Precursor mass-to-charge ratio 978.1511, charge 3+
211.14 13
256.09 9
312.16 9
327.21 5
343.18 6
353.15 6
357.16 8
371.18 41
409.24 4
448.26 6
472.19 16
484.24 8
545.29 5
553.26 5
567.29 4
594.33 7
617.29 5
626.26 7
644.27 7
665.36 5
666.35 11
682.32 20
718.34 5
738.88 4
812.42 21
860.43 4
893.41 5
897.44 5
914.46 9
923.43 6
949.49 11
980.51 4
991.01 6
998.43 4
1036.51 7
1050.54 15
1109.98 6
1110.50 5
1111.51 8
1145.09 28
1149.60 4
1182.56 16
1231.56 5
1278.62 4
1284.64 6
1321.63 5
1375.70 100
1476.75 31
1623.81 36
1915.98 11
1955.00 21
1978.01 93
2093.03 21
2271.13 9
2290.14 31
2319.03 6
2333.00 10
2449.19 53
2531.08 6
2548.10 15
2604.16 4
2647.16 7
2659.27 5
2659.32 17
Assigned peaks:
y3	409.24
y5	594.33
y6	665.36
y7	812.42
y8	949.49
y9	1050.54
y10	1149.60
y12	1375.70
y13	1476.75
y13(2+)	738.88
y14	1623.81
y18	1978.01
y19	2093.03
y21(2+)	1145.09
y22	2449.19
y24	2659.32
b5	484.24
b6	644.27
y15-NH3(2+)	860.43
y18-H2O(2+)	980.51
y21-H2O	2271.13
y24-NH3(2+)	1321.63
b3-H2O	256.09
b4-H2O	353.15
b6-H2O	626.26
PI internal	211.14
PVD internal	312.16
C[Carbamidomethyl]PV internal	357.16
PIC[Carbamidomethyl] internal	371.18
C[Carbamidomethyl]PVD internal	472.19
PVDPSG internal	553.26
PIC[Carbamidomethyl]PVD internal	682.32
Candidate: DSAPIC[Carbamidomethyl]PVDPSGIFTPEVTHFAGQYVK, probability 90%
Monoisotopic mass: 2931.4113 Da; Cleavages seen: 15 of 26; Source protein: Isoleucine--tRNA ligase, cytoplasmic (iars1, A0A8N7UZX0); Organism: Danio rerio; Residues whose order the peaks leave open: D1-A3, P4-I5, P7-V8, P10-I13, P16-E17, G23-Q24, Y25-K27

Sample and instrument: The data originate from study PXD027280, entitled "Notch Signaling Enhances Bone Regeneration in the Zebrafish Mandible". Material from Danio rerio was analysed. The enzyme used for digestion was trypsin. These spectra were measured on Q Exactive HF. Fragment peaks have been charge-reduced to 1+ wherever their charge could be determined.